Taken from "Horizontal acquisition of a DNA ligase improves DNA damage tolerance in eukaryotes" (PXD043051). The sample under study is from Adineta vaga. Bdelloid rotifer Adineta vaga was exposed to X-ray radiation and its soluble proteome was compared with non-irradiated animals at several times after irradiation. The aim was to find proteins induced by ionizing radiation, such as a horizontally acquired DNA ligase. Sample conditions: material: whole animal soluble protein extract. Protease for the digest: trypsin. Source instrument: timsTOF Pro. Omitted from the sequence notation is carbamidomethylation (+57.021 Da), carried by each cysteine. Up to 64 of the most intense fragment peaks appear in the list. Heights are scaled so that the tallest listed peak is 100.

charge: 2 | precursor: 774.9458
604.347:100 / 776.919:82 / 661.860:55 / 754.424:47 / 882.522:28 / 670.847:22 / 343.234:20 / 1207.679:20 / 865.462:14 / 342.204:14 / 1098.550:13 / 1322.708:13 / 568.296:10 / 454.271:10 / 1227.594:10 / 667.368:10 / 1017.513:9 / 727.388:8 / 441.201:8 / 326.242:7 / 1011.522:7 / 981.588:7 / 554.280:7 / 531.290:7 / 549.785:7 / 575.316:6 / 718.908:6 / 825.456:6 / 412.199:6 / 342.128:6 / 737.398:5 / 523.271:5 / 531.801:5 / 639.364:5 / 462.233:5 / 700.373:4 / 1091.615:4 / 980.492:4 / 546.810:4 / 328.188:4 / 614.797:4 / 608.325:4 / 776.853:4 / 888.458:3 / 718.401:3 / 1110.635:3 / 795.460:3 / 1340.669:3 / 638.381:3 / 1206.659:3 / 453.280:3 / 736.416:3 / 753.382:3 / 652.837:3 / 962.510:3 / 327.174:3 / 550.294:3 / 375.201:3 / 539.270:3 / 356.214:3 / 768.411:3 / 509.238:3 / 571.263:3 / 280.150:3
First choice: LIDPEVKPWQPVK
Confidence: 99%
PTMs: none | Calculated mass: 1547.8712 Da | Precursor error: +3.8 ppm | Bonds covered: 8 of 12
Peak identities: {"int(DPE)": 342.128, "b3": 342.204, "y3": 343.234, "int(PWQ)": 412.199, "int(DPEV)": 441.201, "y4-H2O": 453.280, "y4-NH3": 454.271, "b9-NH3 2+": 531.290, "y9-H2O 2+": 546.810, "b5-H2O": 550.294, "b5": 568.296, "y10 2+": 604.347, "y11 2+": 661.860, "b6": 667.368, "y12 2+": 718.401, "y6-NH3": 737.398, "y6": 754.424, "b7": 795.460, "y7": 882.522, "y8": 981.588, "y9": 1110.635, "b10": 1206.659, "y10": 1207.679, "y11": 1322.708}